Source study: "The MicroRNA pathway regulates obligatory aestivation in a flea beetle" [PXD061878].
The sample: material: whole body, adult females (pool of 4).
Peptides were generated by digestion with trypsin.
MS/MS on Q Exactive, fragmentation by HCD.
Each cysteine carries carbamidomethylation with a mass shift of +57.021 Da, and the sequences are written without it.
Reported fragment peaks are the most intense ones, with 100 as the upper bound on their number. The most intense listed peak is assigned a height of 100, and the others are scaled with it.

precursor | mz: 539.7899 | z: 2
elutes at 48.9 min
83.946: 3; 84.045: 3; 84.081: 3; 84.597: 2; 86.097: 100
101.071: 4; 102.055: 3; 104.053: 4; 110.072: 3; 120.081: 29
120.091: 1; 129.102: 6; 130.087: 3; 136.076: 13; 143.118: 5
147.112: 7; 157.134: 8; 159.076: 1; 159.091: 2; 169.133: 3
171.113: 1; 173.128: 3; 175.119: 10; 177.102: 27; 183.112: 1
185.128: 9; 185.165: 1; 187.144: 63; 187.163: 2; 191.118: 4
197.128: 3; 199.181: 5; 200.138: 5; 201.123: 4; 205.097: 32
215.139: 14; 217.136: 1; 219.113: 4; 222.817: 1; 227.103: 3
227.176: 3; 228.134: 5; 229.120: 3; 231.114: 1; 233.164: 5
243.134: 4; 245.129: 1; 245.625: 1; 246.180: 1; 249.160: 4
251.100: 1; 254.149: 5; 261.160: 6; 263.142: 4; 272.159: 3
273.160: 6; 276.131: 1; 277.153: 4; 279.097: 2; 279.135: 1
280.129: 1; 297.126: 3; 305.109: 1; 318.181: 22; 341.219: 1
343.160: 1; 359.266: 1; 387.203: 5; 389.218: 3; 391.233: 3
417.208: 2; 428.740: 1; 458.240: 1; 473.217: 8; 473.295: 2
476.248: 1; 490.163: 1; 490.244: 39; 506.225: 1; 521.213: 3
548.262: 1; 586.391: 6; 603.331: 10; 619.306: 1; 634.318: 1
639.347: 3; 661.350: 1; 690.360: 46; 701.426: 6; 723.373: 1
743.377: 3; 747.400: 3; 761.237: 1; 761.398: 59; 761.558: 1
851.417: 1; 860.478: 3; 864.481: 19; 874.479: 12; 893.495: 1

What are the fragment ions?
| m/z | ion |
|---|---|
| 175.12 | y1 +R |
| 490.24 | y4 +PSM |
| 603.33 | y5 +L |
| 690.36 | y6 +S |
| 761.40 | y7 +A |
| 874.48 | y8 +I |
| 205.10 | b2 +GF |
| 318.18 | b3 +I |
| 389.22 | b4 +A |
| 476.25 | b5 +S |
| 473.22 | y4-NH3 |
| 428.74 | y8-H2O^2+ |
| 458.24 | b5-H2O |
| 177.10 | a2 |
| 157.13 | int IA-CO |
| 159.08 | int AS |
| 173.13 | int SL-CO |
| 183.11 | int SL-H2O |
| 185.13 | int IA |
| 201.12 | int SL |
| 233.16 | int FI-CO |
| 254.15 | int IAS-H2O |
| 261.16 | int FI |
| 272.16 | int IAS |
| 86.10 | imm. L/I |
| 104.05 | imm. M |
| 120.08 | imm. F |

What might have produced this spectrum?
GFIASLPSMR [99%]

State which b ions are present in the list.
b2, b3, b4 and b5.

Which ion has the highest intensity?
m/z 86.097: imm. L/I, the immonium ion of leucine or isoleucine.

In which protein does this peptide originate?
Phospholipid/glycerol acyltransferase domain-containing protein (PSYICH_LOCUS5858, A0A9P0GCU9), residues 213 to 222.

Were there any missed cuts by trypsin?
No site was missed.